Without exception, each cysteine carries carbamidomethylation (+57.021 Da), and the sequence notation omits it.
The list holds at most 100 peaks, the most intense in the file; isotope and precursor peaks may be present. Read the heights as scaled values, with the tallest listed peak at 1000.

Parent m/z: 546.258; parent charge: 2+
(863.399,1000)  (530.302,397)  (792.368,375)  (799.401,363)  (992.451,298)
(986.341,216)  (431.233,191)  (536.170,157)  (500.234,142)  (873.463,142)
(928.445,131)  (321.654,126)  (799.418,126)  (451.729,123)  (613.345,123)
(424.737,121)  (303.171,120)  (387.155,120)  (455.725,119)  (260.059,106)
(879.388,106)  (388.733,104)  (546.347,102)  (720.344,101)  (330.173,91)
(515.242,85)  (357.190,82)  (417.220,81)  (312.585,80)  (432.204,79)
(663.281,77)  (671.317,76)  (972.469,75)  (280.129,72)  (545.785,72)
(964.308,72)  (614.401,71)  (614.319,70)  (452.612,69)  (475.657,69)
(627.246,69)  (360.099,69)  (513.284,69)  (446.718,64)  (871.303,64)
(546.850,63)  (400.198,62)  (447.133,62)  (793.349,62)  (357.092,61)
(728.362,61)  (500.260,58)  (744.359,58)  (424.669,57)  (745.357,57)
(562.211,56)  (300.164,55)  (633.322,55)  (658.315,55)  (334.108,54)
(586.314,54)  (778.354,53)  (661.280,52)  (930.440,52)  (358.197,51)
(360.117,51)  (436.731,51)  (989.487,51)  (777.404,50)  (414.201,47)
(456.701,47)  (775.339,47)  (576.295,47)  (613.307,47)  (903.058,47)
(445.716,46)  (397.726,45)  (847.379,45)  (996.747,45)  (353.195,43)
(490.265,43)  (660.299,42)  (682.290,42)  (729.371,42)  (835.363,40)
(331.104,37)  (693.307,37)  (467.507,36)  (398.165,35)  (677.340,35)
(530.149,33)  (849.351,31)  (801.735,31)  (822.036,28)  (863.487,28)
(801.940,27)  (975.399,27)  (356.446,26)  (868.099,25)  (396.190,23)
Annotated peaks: 303.171 y2 | 431.233 y3 | 530.302 y4 | 677.340 y5 | 792.368 y6 | 863.399 y7 | 432.204 y7^2 | 992.451 y8 | 562.211 b5 | 661.280 b6 | 414.201 y3-17 | 513.284 y4-17 | 660.299 y5-17 | 728.362 y6-64 | 775.339 y6-17 | 799.401 y7-64 | 928.445 y8-64 | 975.399 y8-17 | 334.108 internal ADM(ox) | 729.371 y6-64 13C
Peptide call: VEADM(ox)VQQR
Reliability: secure
Modifications: oxidation on M5; Chemical formula: C43H74N14O17S; Monoisotopic mass: 1090.5077 Da; Matched intensity: 39%; Cleavages seen: 7 of 8; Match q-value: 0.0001; Protein: Small ribosomal subunit protein uS5m (MRPS5, Q2KID9); Location: 168-176; Species: Bos taurus; Measured neutral mass: 1090.501 Da; Residues whose order the peaks leave open: Q8-R9

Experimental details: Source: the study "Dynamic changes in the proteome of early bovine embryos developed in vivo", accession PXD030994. The sample analysed here came from Bos taurus. Recorded for this sample: strain: Holstein (donor dams); material: pooled embryos; setting: developed in vivo; time: blastocyst. The digestion used trypsin. These spectra were measured on timsTOF Pro.